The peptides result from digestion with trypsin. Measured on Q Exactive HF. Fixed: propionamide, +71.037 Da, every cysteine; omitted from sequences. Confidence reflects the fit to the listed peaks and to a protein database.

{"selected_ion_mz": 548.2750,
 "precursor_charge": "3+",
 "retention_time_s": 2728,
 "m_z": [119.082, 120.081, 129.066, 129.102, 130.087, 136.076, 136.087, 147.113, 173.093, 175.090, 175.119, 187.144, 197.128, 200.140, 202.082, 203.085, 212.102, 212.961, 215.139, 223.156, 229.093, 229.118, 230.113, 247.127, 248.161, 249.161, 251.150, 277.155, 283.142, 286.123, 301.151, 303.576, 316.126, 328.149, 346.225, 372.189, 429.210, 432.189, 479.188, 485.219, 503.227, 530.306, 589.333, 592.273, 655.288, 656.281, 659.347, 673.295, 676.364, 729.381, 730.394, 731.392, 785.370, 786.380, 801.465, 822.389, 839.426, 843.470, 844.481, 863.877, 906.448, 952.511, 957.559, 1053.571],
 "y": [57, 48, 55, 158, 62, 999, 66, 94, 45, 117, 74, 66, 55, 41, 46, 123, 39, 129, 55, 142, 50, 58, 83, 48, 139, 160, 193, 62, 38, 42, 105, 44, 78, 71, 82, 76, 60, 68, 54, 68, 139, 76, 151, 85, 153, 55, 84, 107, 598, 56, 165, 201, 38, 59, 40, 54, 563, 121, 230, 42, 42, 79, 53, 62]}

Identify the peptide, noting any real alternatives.
MATQASTLYSNNITK (0.99)

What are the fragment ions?
129.102 y1-H2O+
130.087 y1-NH3+
136.076 Y immonium
147.113 y1+
173.093 int(AT)
175.090 a2+
187.144 int(TL-CO)
197.128 int(TL-H2O)
202.082 int(SN)
203.085 b2+
212.102 int(TQ-H2O)
215.139 int(TL)
229.093 int(NN)
230.113 int(TQ)
248.161 y2+
249.161 int(LY-CO)
277.155 int(LY)
283.142 int(ATQ-H2O)
286.123 b3-H2O+
301.151 int(ATQ)
316.126 int(SNN)
372.189 int(ATQA)
429.210 int(SNNI)
432.189 b4+
479.188 int(YSNN)
485.219 b5-H2O+
503.227 b5+
589.333 y5+
673.295 b7-H2O+
676.364 y6+
786.380 b8-H2O+
839.426 y7+
952.511 y8+
1053.571 y9+

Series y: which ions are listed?
y1, y2, y5, y6, y7, y8 and y9.

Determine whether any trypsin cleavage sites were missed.
None.

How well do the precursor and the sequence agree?
Referenced to the computed m/z of 548.2750, the error is 0.0 ppm.

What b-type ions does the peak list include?
b2, b4 and b5.